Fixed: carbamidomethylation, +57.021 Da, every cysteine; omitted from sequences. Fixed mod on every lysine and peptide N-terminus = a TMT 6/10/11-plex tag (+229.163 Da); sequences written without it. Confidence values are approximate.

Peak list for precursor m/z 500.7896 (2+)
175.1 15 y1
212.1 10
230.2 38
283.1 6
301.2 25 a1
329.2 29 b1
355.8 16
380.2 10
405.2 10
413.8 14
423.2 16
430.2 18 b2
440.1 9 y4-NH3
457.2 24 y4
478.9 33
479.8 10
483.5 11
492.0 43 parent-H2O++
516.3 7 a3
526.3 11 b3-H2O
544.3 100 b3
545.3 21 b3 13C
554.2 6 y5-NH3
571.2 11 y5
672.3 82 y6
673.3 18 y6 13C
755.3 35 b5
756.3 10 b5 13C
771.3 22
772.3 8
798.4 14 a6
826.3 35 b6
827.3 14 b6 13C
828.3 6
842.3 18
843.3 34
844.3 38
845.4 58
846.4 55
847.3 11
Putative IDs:
* VTNPNAR (0.80)
* another sequence or form (0.20)
Measured neutral mass: 999.565 Da

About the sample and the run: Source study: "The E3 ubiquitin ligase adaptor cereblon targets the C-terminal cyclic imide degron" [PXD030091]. Organisms in this study: Homo sapiens and Bos taurus. The study maps C-terminal cyclic imide post-translational modifications in proteins and tests whether the E3 ligase adaptor cereblon recognises them as degrons. Proteomes of tissues (red blood cells, bovine lens) and human cell lines were profiled by TMT-labelled quantitative proteomics to see how cereblon regulates these modifications globally. Sample conditions: strain: MM.1S; material: cultured cells; extract: tryptic peptides, high-pH reversed-phase fraction; fraction: 8. The proteins were cleaved with trypsin. Acquired on Orbitrap Fusion Lumos with CID. Fragment m/z values are accurate only to about 0.5.